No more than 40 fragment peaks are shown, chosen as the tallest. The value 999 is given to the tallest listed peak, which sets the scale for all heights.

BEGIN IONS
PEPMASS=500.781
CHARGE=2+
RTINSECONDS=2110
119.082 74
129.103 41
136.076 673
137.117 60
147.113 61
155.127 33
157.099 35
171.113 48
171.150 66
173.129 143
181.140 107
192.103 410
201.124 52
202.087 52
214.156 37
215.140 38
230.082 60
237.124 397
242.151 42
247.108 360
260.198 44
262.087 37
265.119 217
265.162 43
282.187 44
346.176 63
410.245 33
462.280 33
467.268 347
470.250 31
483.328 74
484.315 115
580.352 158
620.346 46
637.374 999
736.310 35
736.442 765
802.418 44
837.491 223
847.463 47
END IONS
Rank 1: YTVGLGQTR(+6) (high, 99%)
Formula: C37[13C]6H71N13O14; Calculated monoisotopic mass: 999.5445 Da; Intensity explained: 78%; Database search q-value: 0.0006; Protein match: Hydroxymethylglutaryl-CoA synthase, mitochondrial (HMGCS2, P54868); Taxon: Homo sapiens
Ion assignments:
ion	m/z
y(1)	181.14
y(2)	282.19
y(3)	410.25
y(4)	467.27
y(5)	580.35
y(6)	637.37
y(7)	736.44
y(8)	837.49
b(2)	265.12
y(2)-NH3	265.16
y(6)-NH3	620.35
b(2)-H2O	247.11
b(3)-H2O	346.18
b(8)-H2O	802.42
a(2)	237.12
int(VG-CO)	129.10
int(VG)	157.10
int(GL)	171.11
int(TV-CO)	173.13
int(TV)	201.12
imm(Y)	136.08

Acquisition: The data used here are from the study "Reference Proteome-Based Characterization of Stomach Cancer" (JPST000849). The biological material was derived from Homo sapiens. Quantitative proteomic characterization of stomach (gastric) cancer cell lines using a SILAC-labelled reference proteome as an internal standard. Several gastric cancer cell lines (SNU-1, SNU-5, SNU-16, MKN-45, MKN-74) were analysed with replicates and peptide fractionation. The peptides come from proteins digested with trypsin. Instrument = Q Exactive; fragmentation = HCD.